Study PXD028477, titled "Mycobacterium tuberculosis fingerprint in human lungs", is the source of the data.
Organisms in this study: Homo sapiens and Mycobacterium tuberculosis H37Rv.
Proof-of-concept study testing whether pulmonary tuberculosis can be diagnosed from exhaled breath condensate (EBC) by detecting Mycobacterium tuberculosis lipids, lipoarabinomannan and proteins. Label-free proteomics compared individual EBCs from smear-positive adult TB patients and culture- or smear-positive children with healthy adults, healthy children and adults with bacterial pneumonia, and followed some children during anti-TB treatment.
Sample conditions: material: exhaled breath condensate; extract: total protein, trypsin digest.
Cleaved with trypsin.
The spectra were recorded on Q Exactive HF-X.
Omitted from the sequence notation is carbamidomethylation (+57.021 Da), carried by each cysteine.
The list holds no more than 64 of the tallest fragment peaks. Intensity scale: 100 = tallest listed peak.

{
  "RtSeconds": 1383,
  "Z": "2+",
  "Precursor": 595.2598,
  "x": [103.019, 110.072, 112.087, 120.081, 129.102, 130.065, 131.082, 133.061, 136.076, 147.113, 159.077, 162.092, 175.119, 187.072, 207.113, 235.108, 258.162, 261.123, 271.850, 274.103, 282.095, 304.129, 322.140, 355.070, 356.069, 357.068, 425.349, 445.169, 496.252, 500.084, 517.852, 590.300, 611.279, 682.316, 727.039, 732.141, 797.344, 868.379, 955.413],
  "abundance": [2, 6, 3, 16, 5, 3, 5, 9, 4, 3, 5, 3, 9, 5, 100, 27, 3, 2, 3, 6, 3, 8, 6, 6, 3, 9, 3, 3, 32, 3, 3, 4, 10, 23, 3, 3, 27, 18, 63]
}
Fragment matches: 175.12 = y1, 496.25 = y4, 611.28 = y5, 682.32 = y6, 797.34 = y7, 868.38 = y8, 955.41 = y9, 235.11 = b2, 322.14 = b3, 304.13 = b3-H2O, 207.11 = a2, 131.08 = internal-SA-CO, 159.08 = internal-SA, 187.07 = internal-AD, 274.10 = internal-SAD, 112.09 = R-NH3 immonium, 120.08 = F immonium, 136.08 = Y immonium
Plausible peptides:
- SFSADADGYTR: near certain
Modifications: none
Source protein: Polyketide synthase Pks13 (pks13, I6X8D2)
Residues: 341-351
Taxon: Mycobacterium tuberculosis
Order taken from the database: S1-F2, G8-T10